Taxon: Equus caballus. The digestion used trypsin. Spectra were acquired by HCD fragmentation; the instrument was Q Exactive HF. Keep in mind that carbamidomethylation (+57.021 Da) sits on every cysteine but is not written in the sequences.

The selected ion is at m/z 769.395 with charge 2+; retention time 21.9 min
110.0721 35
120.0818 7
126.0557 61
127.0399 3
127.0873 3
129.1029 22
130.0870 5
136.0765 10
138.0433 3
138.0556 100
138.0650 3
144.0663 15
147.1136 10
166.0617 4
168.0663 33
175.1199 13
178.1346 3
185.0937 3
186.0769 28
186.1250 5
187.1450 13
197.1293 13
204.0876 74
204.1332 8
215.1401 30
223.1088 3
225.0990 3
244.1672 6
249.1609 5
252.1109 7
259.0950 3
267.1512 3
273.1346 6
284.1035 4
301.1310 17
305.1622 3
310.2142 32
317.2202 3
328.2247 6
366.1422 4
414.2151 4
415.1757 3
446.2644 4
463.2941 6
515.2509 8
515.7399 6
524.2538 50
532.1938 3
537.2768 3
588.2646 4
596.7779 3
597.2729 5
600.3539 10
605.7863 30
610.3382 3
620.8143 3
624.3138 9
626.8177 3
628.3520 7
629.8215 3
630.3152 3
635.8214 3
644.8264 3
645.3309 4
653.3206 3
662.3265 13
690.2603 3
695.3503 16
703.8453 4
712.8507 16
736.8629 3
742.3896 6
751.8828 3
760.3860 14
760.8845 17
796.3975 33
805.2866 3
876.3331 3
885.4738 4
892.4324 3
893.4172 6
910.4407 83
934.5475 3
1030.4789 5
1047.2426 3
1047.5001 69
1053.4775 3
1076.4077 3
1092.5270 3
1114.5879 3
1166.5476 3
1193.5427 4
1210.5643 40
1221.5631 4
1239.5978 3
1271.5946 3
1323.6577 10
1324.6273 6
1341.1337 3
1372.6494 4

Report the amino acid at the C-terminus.
Arginine (R)

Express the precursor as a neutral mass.
From (m/z − 1.00728) × 2 we get 1536.775 Da.

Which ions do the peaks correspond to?
immonium H: 110.0721
immonium F: 120.0818
immonium Y: 136.0765
y1: 175.1199
a2: 187.1450
b2-H2O: 197.1293
b2: 215.1401
internal HN: 252.1109
internal YH-CO: 273.1346
internal YH: 301.1310
y2-NH3: 305.1622
b3-H2O: 310.2142
b3: 328.2247
internal IYH: 414.2151
internal YHN: 415.1757
y9-H2O^2: 515.2509
y9-NH3^2: 515.7399
y9^2: 524.2538
y4: 537.2768
y10-H2O^2: 596.7779
y10-NH3^2: 597.2729
a5: 600.3539
y10^2: 605.7863
b5-H2O: 610.3382
y5: 624.3138
b5: 628.3520
y11-H2O^2: 653.3206
y11^2: 662.3265
y6: 695.3503
y12-H2O^2: 703.8453
y12^2: 712.8507
b6: 742.3896
p-H2O^2: 760.3860
p-NH3^2: 760.8845
y7: 796.3975
y8-H2O: 892.4324
y8-NH3: 893.4172
y8: 910.4407
y9-NH3: 1030.4789
y9: 1047.5001
y10-NH3: 1193.5427
y10: 1210.5643
y11: 1323.6577

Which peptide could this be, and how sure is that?
ITIYHNTASNTFR
ID confidence: very high, 99%

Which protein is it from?
Ena/VASP-like protein (EVL, F6Q6R0), residues 75 to 87.

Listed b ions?
b2, b3, b5 and b6.

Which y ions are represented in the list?
y1, y4, y5, y6, y7, y8, y9, y10, y11 and y12.